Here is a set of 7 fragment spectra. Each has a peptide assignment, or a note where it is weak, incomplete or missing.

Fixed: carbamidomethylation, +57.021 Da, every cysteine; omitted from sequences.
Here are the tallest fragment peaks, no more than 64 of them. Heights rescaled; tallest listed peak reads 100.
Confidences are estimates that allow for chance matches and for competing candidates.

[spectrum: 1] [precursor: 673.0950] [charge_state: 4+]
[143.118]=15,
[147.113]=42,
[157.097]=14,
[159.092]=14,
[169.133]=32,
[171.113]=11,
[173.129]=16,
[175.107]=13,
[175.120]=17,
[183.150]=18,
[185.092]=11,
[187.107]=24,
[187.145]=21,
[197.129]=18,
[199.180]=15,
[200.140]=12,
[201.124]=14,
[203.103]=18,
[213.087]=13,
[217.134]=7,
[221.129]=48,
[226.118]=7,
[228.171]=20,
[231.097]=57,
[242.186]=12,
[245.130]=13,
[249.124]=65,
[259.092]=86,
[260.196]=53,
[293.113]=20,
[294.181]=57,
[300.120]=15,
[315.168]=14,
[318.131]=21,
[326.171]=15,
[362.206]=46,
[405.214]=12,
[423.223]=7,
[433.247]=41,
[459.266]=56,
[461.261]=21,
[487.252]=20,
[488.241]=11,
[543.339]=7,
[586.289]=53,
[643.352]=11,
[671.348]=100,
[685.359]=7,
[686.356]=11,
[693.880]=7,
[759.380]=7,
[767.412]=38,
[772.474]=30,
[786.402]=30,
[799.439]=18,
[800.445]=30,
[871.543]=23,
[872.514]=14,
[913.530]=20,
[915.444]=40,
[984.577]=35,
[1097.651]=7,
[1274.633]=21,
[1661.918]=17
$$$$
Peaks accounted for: 147.113 -> y1, 175.107 -> a2, 185.092 -> b2-H2O, 203.103 -> b2, 294.181 -> y2, 300.120 -> b3-H2O, 315.168 -> int(AKD), 318.131 -> b3, 326.171 -> int(PVE), 405.214 -> y3-H2O, 423.223 -> y3, 488.241 -> b5, 586.289 -> y4, 685.359 -> y5, 786.402 -> y6, 915.444 -> y7
Top hit: TTDVAKDESGKFVVTPVETVYEFK - 90%

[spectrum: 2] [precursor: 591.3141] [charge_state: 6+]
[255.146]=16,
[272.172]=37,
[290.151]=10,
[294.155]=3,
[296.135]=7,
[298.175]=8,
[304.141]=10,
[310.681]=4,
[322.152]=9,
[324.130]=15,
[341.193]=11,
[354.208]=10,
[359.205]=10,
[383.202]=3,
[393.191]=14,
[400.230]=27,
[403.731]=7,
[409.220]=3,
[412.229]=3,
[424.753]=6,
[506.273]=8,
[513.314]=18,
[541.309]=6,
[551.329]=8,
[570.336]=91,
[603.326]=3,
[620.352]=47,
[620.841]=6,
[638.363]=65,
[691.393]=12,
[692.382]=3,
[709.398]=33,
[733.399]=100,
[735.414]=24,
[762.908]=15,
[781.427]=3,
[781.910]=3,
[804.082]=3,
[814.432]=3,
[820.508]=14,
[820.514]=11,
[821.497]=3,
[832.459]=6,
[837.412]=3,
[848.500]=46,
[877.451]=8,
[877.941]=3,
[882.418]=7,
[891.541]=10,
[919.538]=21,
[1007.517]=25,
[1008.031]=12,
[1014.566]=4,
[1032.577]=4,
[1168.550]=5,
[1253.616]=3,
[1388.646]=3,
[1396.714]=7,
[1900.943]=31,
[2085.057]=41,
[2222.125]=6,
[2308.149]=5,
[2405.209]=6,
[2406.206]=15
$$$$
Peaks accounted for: 255.146 -> y2-NH3, 272.172 -> y2, 290.151 -> b3, 296.135 -> int(SHA), 298.175 -> int(PLS), 304.141 -> int(PSH-H2O), 322.152 -> int(PSH), 341.193 -> int(PSR), 383.202 -> y3-NH3, 393.191 -> int(PSHA), 400.230 -> y3, 409.220 -> int(SHAL), 412.229 -> b8-NH3++, 506.273 -> int(PSHAL), 513.314 -> y4, 551.329 -> int(PSRPL), 570.336 -> y5, 603.326 -> int(PLPSHA), 638.363 -> int(PSRPLS), 733.399 -> y6, 762.908 -> y12++, 832.459 -> y7, 877.451 -> y14++, 1007.517 -> y16++, 1396.714 -> y11, 1900.943 -> y15, 2085.057 -> y17, 2222.125 -> y18, 2406.206 -> y20
Top hit: FAAPSRPLSPLPSHALFNDKTRCFVYGLQPR - 99%

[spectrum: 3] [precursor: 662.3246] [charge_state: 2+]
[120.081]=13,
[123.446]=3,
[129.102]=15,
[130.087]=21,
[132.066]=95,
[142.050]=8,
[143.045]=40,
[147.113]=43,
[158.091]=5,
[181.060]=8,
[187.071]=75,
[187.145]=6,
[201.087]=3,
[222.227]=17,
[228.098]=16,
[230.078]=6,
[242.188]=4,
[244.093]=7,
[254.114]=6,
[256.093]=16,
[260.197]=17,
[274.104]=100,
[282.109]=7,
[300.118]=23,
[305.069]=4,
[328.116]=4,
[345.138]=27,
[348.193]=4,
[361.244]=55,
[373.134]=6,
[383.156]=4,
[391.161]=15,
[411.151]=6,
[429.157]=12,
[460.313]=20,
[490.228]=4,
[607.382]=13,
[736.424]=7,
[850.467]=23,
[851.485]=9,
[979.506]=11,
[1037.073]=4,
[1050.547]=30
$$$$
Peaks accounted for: 120.081 -> imm F, 129.102 -> y1-H2O, 130.087 -> y1-NH3, 147.113 -> y1, 187.071 -> b2, 201.087 -> int(EA), 242.188 -> int(KI), 256.093 -> b3-H2O, 274.104 -> b3, 345.138 -> b4, 348.193 -> y3-NH3, 979.506 -> y8, 1050.547 -> y9
Top hit: EGSAKIDEEAFK - 90%

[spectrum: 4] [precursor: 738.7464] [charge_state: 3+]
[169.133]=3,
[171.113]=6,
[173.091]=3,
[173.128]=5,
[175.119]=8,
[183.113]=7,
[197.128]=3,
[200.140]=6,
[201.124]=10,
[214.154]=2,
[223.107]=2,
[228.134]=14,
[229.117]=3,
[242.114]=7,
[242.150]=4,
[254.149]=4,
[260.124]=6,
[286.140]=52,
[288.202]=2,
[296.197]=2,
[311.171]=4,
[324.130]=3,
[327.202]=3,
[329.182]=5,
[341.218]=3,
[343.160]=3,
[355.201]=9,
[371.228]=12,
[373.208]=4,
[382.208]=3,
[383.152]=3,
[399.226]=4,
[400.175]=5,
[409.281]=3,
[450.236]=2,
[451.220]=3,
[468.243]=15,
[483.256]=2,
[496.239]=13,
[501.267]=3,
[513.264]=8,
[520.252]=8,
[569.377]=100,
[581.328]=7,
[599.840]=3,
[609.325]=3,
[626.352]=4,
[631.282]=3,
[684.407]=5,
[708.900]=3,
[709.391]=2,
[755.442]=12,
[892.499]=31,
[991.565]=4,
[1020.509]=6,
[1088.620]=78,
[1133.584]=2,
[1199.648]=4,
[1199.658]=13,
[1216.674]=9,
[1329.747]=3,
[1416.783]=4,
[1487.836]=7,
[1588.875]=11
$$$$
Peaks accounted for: 169.133 -> int(PV-CO), 171.113 -> b2, 173.091 -> int(TA), 173.128 -> int(SI-CO), 175.119 -> y1, 183.113 -> int(SI-H2O), 197.128 -> int(PV), 200.140 -> int(LN-CO), 201.124 -> int(SI), 214.154 -> int(IQ-CO), 228.134 -> int(LN), 229.117 -> int(DL), 242.114 -> int(TAS-H2O), 242.150 -> int(IQ), 260.124 -> int(TAS), 286.140 -> b3, 288.202 -> y2, 311.171 -> int(NLT-H2O), 324.130 -> int(HAD), 329.182 -> int(NLT), 341.218 -> int(LNL), 343.160 -> int(DLN), 371.228 -> a4, 373.208 -> int(LTAS), 399.226 -> b4, 496.239 -> b5-NH3, 513.264 -> b5, 520.252 -> int(PVHAD), 569.377 -> y5, 599.840 -> y11-H2O++, 609.325 -> b6-NH3, 626.352 -> b6, 684.407 -> y6, 708.900 -> y13++, 709.391 -> b7-H2O, 755.442 -> y7, 892.499 -> y8, 991.565 -> y9, 1088.620 -> y10, 1199.658 -> y11-NH3, 1216.674 -> y11, 1329.747 -> y12, 1416.783 -> y13, 1487.836 -> y14, 1588.875 -> y15
Top hit: LGDLNLTASIQPVHADPAILR - 99%

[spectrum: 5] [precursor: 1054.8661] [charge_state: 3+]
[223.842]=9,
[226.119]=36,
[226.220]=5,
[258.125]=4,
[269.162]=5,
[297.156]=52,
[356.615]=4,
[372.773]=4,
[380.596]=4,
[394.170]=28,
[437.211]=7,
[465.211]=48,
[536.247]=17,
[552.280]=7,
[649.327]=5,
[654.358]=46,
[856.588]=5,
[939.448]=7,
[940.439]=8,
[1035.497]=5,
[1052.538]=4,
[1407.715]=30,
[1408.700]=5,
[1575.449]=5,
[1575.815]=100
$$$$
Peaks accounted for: 226.119 -> int(QP), 297.156 -> int(APQ), 394.170 -> b4, 437.211 -> a5, 465.211 -> b5, 536.247 -> b6, 654.358 -> y6, 1407.715 -> y14, 1575.815 -> y16
Top hit: [-17.0265]-QQPGAAPSAPQSVSNAIPAPPATQSTAPPPTSR - 60%

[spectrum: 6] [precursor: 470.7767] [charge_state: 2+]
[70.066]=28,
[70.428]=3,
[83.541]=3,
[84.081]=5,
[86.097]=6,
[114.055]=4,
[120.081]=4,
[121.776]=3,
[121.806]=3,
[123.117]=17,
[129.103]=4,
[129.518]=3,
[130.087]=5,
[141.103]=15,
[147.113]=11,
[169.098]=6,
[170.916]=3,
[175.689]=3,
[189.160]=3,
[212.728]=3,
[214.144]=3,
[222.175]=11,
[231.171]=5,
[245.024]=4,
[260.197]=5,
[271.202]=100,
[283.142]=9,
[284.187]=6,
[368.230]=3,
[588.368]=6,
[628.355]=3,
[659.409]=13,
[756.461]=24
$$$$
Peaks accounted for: 70.066 -> imm P, 84.081 -> imm K-NH3, 86.097 -> imm L/I, 114.055 -> b1, 129.103 -> y1-H2O, 130.087 -> y1-NH3, 147.113 -> y1, 260.197 -> y2, 283.142 -> int(PAN), 588.368 -> y5, 659.409 -> y6, 756.461 -> y7
Top hit: [+42.0106]-AAPANITIK - 99%

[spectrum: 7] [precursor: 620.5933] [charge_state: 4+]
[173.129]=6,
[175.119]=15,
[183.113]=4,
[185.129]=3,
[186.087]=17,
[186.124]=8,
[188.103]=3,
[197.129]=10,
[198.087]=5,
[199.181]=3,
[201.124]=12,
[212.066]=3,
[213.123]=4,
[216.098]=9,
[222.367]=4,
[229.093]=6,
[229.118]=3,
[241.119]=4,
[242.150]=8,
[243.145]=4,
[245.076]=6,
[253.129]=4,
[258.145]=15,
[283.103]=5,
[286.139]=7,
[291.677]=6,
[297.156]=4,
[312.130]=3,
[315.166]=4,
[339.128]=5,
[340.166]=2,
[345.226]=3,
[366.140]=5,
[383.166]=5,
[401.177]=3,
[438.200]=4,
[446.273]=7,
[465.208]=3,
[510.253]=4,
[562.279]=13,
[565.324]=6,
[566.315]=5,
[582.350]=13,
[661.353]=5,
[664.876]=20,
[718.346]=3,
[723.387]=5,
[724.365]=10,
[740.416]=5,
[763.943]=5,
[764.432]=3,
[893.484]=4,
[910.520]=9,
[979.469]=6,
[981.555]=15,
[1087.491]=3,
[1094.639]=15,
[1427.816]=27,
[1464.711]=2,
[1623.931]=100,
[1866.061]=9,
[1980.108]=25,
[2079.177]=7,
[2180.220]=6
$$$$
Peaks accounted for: 173.129 -> int(TV-CO), 175.119 -> y1, 183.113 -> int(TV-H2O), 185.129 -> int(IA), 186.087 -> b2, 186.124 -> int(GK), 188.103 -> int(NT-CO), 197.129 -> int(PV), 198.087 -> int(NT-H2O), 201.124 -> int(TV), 216.098 -> int(NT), 229.093 -> int(NN), 242.150 -> int(IAG), 243.145 -> int(GGK), 258.145 -> int(GIS), 283.103 -> b3-NH3, 291.677 -> y5++, 297.156 -> int(NTV-H2O), 315.166 -> int(NTV), 383.166 -> b4-H2O, 401.177 -> b4, 565.324 -> y5-NH3, 582.350 -> y5, 664.876 -> y13++, 723.387 -> y7-NH3, 740.416 -> y7, 763.943 -> y15++, 910.520 -> y9, 981.555 -> y10, 1094.639 -> y11, 1427.816 -> y14, 1623.931 -> y16, 1866.061 -> y19, 1980.108 -> y20, 2079.177 -> y21, 2180.220 -> y22
Top hit: ANNTVNGGKPVVSFIAGISAPPGRR - 99%

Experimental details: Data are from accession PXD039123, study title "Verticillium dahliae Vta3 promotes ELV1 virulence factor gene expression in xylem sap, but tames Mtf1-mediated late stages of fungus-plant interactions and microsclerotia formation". Source organism: Verticillium dahliae JR2. Protease used: trypsin. Source instrument: Q Exactive HF. Processing: isotope clusters collapsed and converted to charge 1; other peaks left as measured.